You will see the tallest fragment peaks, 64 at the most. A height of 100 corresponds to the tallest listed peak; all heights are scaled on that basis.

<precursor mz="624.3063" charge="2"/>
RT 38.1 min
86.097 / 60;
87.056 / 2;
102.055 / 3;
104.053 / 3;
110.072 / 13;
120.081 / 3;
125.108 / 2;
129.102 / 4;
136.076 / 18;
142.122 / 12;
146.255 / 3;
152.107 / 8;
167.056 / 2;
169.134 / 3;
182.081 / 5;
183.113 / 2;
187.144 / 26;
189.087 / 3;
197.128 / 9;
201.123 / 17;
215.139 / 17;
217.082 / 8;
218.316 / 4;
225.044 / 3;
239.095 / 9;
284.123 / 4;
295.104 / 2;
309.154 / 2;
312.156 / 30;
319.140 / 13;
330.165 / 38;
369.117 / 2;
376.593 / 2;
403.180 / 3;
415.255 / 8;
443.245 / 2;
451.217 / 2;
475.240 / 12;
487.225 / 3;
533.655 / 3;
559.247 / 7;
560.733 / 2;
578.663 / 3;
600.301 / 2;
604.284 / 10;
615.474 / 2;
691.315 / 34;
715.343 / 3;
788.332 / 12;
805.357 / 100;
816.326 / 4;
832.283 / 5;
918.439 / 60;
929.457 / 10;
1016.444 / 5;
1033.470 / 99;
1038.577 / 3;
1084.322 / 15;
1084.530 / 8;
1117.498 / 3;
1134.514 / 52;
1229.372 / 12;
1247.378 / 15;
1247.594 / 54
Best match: LTDINSERHY - 99%
PTMs: none
Formula: C53H82N16O19
Calculated mass: 1246.5942 Da
Share of listed intensity explained: 81%
Bonds covered: 9 of 9
Protein match: Myotubularin-related protein 5 (SBF1, O95248)
Residues: 70-79
Taxon: Homo sapiens
Residues the ladder does not order: none
Annotation: y1 (182.08), y2 (319.14), y3 (475.24), y4 (604.28), y5 (691.32), y6 (805.36), y6^2+ (403.18), y7 (918.44), y8 (1033.47), y9 (1134.51), b2 (215.14), b3 (330.17), b4 (443.25), b8 (929.46), y6-17 (788.33), y7-17^2+ (451.22), y8-17 (1016.44), y9-17 (1117.50), y9-17^2+ (559.25), b2-18 (197.13), b3-18 (312.16), a2 (187.14), a4 (415.26), precursor (1247.59), TD-28 internal (189.09), TD internal (217.08), NSER internal (487.23), Imm-L/I (86.10), Imm-N (87.06), Imm-E (102.06), Imm-H (110.07), Imm-Y (136.08)

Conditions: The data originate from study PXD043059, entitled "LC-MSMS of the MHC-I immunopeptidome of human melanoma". In terms of species, the sample is from Homo sapiens. Recorded for this sample: extract: MHC class I immunoprecipitated peptides. Take into account that no protease digestion was applied to these peptides. Acquired on orbitrap.